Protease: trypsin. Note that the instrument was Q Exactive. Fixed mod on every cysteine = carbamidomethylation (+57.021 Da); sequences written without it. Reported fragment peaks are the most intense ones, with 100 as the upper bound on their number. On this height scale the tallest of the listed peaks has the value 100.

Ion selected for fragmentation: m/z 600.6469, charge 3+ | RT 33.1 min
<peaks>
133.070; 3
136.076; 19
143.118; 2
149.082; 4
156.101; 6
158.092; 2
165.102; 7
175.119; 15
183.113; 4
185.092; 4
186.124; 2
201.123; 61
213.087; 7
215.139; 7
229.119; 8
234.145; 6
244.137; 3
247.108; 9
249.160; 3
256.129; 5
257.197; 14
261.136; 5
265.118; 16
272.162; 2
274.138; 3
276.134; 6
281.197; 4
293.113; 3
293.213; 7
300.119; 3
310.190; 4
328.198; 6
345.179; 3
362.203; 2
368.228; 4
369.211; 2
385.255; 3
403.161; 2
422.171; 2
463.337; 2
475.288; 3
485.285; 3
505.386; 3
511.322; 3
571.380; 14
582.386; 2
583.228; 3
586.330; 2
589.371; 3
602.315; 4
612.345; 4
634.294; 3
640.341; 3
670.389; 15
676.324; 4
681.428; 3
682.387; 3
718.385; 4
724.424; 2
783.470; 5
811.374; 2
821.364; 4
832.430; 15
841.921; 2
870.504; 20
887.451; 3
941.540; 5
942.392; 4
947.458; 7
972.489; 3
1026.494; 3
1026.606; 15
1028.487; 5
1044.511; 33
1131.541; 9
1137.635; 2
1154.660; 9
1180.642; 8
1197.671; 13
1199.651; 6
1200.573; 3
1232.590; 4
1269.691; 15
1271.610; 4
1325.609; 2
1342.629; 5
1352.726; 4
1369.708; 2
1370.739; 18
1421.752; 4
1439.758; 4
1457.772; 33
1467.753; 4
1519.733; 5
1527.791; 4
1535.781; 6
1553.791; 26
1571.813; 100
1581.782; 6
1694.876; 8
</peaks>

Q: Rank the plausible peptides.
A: DINSTNESRLPSTPIR - very high

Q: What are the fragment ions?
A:
1571.81,y14
201.12,a2
1457.77,y13
1553.79,y14-H2O
1370.74,y12
1026.61,y9
670.39,y6
1269.69,y11
175.12,y1
229.12,b2
783.47,y7
368.23,y3-NH3
185.09,int PS
1439.76,y13-H2O
1352.73,y12-H2O
385.26,y3
158.09,y1-NH3
1137.64,y10-H2O

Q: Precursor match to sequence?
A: Referenced to the computed m/z of 600.6464, the error is +0.8 ppm.

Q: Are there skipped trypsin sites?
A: 1, on the C-terminal side of R9.

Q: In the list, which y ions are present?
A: y1, y3, y6, y7, y9, y11, y12, y13 and y14.